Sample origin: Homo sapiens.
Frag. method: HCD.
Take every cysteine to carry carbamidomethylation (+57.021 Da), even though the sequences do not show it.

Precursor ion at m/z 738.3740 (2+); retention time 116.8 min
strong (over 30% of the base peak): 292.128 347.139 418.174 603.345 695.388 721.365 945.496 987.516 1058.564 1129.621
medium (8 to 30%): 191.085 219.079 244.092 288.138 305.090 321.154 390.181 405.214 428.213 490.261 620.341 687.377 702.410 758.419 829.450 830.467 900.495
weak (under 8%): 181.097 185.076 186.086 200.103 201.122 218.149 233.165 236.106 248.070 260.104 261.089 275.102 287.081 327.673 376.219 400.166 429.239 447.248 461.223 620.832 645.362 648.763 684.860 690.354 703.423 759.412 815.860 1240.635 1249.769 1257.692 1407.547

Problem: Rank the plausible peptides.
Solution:
1. SMQAIDQVINSAAK [highly likely]

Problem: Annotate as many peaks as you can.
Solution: {"y2 +AK": 218.15, "y4 +SA": 376.22, "y5 +N": 490.26, "y6 +I": 603.35, "y7 +V": 702.41, "y8 +Q": 830.47, "y9 +D": 945.50, "y11 +AI": 1129.62, "y12 +Q": 1257.69, "b2 +SM": 219.08, "b3 +Q": 347.14, "b4 +A": 418.17, "y2-NH3": 201.12, "y12-NH3": 1240.64, "y12-H2O^2": 620.34, "y12-NH3^2": 620.83, "b4-H2O": 400.17, "a2": 191.09, "a4": 390.18, "QA internal": 200.10, "DQ internal": 244.09, "MQ internal": 260.10, "QAID internal": 428.21}

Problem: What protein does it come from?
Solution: Pyruvate dehydrogenase E1 component subunit beta, mitochondrial (PDHB, P11177), residues 116 to 129.

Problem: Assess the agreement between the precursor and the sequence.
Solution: Calculated m/z 738.3798 implies an error of -7.8 ppm.

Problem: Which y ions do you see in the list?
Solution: y2, y4, y5, y6, y7, y8, y9, y11 and y12.